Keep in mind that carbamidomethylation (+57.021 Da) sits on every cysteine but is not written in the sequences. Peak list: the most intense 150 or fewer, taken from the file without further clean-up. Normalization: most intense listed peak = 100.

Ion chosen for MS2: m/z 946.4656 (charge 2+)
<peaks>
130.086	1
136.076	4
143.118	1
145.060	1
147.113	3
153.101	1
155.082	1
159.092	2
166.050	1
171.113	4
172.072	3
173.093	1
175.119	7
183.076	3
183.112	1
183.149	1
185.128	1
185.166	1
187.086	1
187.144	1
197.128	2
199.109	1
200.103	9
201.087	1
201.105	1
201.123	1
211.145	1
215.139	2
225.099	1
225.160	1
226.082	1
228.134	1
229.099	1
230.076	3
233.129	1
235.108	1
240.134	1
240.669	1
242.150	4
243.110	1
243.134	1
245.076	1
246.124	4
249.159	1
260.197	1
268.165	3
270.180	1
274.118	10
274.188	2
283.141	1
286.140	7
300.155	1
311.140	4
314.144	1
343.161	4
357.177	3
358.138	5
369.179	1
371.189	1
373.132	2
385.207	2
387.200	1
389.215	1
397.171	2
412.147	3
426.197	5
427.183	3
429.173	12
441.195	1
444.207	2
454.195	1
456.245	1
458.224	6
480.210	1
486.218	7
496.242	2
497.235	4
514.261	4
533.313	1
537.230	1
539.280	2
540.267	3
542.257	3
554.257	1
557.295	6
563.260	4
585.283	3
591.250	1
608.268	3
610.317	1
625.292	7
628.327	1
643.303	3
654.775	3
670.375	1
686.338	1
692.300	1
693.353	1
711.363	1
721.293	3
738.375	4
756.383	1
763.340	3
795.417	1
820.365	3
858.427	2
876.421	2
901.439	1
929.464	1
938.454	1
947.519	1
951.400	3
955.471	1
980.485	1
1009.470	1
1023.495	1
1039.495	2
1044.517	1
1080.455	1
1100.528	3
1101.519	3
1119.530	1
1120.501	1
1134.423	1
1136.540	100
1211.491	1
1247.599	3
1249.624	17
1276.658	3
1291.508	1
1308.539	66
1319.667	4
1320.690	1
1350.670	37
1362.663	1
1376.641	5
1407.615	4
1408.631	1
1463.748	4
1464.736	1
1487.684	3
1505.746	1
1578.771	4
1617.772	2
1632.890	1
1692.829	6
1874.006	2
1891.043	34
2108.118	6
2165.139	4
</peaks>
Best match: AQNDITLPYLAECEVR
Reliability: 99%
Mods: only the fixed ones
Share of listed intensity explained: 46%
Cleavages seen: 13 of 15
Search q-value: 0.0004
Measured neutral mass: 1890.917 Da
Annotation: 136.076 is immonium Y; 173.093 is int(AE-CO); 175.119 is y1; 183.076 is b2-NH3; 183.149 is int(LP-CO); 185.128 is int(LA); 187.144 is int(IT-CO); 197.128 is int(IT-H2O); 200.103 is b2; 201.087 is int(AE); 201.105 is b2 isotope; 211.145 is int(LP); 215.139 is int(IT); 230.076 is int(ND); 243.110 is int(QN); 274.188 is y2; 314.144 is b3; 343.161 is int(NDI); 358.138 is int(QND); 412.147 is b4-NH3; 429.173 is b4; 444.207 is int(NDIT); 514.261 is a5; 542.257 is b5; 563.260 is y4; 625.292 is b6-H2O; 643.303 is b6; 692.300 is y5; 738.375 is b7-H2O; 756.383 is b7; 763.340 is y6; 876.421 is y7; 1039.495 is y8; 1136.540 is y9; 1249.624 is y10; 1350.670 is y11; 1463.748 is y12; 1578.771 is y13; 1692.829 is y14

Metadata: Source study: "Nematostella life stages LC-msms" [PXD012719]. Material from Nematostella vectensis was analysed. The peptides come from proteins digested with trypsin. Analysis was carried out on Q Exactive. The software merged each recognised isotope cluster into one peak at charge 1.